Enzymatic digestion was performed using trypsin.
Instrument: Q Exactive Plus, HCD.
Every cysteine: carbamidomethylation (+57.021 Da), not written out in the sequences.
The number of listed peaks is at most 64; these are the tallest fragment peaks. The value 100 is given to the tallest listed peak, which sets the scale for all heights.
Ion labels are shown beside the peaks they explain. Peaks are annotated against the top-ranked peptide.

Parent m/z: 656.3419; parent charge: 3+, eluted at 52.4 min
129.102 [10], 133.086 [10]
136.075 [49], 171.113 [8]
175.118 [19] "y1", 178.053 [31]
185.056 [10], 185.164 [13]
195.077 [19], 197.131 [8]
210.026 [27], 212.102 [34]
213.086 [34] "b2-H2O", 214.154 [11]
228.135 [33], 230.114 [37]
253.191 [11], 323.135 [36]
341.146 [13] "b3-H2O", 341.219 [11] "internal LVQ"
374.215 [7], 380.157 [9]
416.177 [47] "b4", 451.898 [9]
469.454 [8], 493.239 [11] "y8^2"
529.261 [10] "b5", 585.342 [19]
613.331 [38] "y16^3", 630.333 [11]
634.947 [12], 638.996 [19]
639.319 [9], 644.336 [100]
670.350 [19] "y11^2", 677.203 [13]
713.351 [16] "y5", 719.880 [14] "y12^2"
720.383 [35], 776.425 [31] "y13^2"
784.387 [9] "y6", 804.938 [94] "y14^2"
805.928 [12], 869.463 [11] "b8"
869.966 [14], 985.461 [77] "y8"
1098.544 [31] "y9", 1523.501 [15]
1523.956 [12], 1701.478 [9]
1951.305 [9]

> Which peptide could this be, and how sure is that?
[Acetyl]-STQGLVQLISNAQCHLR
Reliability: 99%